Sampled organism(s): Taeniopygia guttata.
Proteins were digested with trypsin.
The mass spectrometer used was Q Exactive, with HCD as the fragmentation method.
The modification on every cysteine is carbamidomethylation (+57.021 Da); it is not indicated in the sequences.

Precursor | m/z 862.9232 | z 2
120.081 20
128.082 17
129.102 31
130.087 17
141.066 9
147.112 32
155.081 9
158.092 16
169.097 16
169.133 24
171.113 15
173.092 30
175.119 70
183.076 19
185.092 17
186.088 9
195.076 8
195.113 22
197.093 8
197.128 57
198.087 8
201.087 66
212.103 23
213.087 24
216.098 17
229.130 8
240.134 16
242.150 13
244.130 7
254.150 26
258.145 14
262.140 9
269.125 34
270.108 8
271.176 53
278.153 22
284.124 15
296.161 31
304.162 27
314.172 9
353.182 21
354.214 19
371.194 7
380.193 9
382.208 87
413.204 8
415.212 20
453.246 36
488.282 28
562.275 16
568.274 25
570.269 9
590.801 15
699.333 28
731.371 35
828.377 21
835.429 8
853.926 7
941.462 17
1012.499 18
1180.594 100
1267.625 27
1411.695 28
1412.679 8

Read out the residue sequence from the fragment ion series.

Neutral mass 1723.832 Da (precursor m/z 862.9232, 2+).

Starting from water plus a proton (19.018), the y series reads from the C-terminus:
y1 147.112: +128.094 = K
y2 278.153: +131.041 = M
y3 415.212: +137.059 = H
y4 562.275: +147.063 = F
y5 699.333: +137.058 = H
y6 828.377: +129.044 = E
y7 941.462: +113.085 = L/I
y8 1012.499: +71.037 = A
y10 1180.594: +168.095 = a gap that fits A + P (order open)
y11 1267.625: +87.031 = S
y13 1411.695: +144.070 = a gap that fits G + S (order open)
Between the last y ion and the whole peptide (MH+): 313.14 = an unresolved gap

Series: b; read from: N-terminus; start: a proton (1.007):
b2 201.087: +200.080 = a gap that fits A + E (order open)
b3 314.172: +113.085 = L/I
b4 371.194: +57.022 = G

Across the two ladders, b 371.194 to the complement of y 1267.625: 87.03 = S

So far the sequence reads <gap 200.080>LGSS<gap 168.095>ALEHFHMK, with masses in place of the unread parts. Mass does not tell L from I, so L stands for either.

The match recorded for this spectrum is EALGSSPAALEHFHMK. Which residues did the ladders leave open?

200.080 Da is EA, whose residues add up to 200.080.
168.095 Da is PA, whose residues add up to 168.090.
Calculated mass 1723.835 Da; observed 1723.832 Da.

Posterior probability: 0.99
Annotated peaks: y10 (1180.594), b2 (201.087), y1 (147.112), b3-H2O (296.161), y1-H2O (129.102), a2 (173.092), y5 (699.333), y13 (1411.695), y11 (1267.625), y2 (278.153), y6 (828.377), b4-H2O (353.182), y3 (415.212), F immonium (120.081), b2-H2O (183.076), y8 (1012.499), y1-NH3 (130.087), y7 (941.462), y4 (562.275), int PAA (240.134), y10++ (590.801), int LGS (258.145), int ALG (242.150), int LEH (380.193), b3 (314.172), parent-H2O++ (853.926), b4 (371.194)